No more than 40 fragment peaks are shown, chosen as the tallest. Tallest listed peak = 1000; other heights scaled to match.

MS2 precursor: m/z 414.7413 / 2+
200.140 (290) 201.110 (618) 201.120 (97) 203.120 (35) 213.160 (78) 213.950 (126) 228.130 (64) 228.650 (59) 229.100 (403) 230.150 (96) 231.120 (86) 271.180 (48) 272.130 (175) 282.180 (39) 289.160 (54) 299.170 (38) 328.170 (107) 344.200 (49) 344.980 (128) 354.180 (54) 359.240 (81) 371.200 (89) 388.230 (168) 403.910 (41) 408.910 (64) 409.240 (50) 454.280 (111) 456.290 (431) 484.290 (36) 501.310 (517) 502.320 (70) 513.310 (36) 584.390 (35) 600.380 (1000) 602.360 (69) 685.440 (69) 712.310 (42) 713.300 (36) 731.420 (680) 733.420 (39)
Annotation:
| m/z | ion |
|---|---|
| 289.160 | y2 |
| 388.230 | y3 |
| 501.310 | y4 |
| 600.380 | y5 |
| 731.420 | y6 |
| 229.100 | b2 |
| 328.170 | b3 |
| 272.130 | y2-NH3 |
| 371.200 | y3-NH3 |
| 484.290 | y4-NH3 |
| 213.160 | internal VI |
| 344.200 | internal MVI |
Call: PMVIVNR
Assignment confidence: very high, 99%
Could also be: none found
Molecular formula: C36H65N11O9S; Error: -0.8 ppm; Intensity explained: 53%; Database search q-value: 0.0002; Measured neutral mass: 827.468 Da; Order not fixed by the main ion series: N6-R7

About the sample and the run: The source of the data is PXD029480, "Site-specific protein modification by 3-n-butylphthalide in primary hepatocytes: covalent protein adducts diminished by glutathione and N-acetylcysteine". Species sampled: Rattus norvegicus. The protease here was trypsin. Instrument = Q Exactive HF-X.